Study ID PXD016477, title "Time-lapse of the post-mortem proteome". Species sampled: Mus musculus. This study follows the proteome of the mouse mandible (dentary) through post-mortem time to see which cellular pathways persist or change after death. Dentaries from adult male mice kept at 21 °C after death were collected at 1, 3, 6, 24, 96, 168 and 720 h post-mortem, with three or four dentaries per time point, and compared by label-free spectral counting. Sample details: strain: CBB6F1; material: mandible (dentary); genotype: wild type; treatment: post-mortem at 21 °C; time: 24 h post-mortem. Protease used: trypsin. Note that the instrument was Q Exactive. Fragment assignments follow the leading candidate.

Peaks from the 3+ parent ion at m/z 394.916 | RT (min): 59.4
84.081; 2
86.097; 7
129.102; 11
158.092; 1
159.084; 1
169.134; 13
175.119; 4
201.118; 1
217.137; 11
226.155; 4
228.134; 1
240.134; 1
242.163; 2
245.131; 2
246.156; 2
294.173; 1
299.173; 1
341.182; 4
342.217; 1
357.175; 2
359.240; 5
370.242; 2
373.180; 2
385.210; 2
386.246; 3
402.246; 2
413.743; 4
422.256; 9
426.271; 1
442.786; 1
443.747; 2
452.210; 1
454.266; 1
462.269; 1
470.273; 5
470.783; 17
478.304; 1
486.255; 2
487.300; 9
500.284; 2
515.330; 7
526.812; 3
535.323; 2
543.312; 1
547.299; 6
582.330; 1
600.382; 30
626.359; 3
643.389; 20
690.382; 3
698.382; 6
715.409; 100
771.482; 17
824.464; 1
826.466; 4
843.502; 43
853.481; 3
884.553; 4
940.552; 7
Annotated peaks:
175.119 y1 +R
402.246 y3 +QV
515.330 y4 +L
643.389 y5 +Q
771.482 y6 +K
386.246 y6^2
442.786 y7^2 +L
478.304 y8^2 +A
535.323 y9^2 +N
228.134 b2 +IN
299.173 b3 +A
158.092 y1-17
626.359 y5-17
526.812 y9-17^2
84.081 Imm-K-17
86.097 Imm-L/I
Rank 1: INALKQLQVR
Certainty: 0.99
PTMs: none; Formula: C52H95N17O14; From protein: Nucleosome assembly protein 1-like 4 (Nap1l4, Q78ZA7); Residues: 67-76